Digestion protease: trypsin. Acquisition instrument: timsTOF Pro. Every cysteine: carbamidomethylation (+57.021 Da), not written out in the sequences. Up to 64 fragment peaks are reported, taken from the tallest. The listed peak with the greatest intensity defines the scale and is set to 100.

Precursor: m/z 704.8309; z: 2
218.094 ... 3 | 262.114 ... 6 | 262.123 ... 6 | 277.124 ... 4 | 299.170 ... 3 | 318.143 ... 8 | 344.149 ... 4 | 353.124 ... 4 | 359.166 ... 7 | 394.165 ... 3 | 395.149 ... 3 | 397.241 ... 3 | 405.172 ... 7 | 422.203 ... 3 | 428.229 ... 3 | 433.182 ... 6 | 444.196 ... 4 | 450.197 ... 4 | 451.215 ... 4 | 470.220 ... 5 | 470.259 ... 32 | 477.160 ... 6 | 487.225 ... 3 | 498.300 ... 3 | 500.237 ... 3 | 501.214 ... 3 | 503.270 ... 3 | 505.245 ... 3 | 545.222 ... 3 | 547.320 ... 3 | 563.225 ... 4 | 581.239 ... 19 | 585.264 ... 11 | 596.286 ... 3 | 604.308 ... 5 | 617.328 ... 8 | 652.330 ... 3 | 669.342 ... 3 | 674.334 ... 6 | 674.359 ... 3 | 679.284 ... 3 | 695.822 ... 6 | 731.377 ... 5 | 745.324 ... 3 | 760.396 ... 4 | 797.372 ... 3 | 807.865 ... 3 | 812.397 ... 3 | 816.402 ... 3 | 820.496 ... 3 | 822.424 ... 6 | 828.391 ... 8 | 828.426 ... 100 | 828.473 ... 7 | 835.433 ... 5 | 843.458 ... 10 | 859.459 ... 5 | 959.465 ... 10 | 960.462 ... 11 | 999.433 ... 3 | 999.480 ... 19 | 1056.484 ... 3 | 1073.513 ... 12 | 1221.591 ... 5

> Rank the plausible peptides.
STFNMPNFPEPK
Certainty: confident

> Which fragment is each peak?
y(4): 470.259
y(5): 617.328
y(6): 731.377
y(7): 828.426
y(8): 959.465
y(9): 1073.513
b(4): 450.197
b(5): 581.239
y(9)-NH3: 1056.484
b(3)-H2O: 318.143
b(5)-H2O: 563.225
a(4): 422.203
p-H2O(2+): 695.822
int PNFPE: 585.264
y(8) M+1: 960.462

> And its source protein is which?
Chromatin structure-remodeling complex subunit rsc4 (rsc4, Q09948), residues 370 to 381.

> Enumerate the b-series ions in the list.
b4 and b5.

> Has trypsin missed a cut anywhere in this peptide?
Count: 0.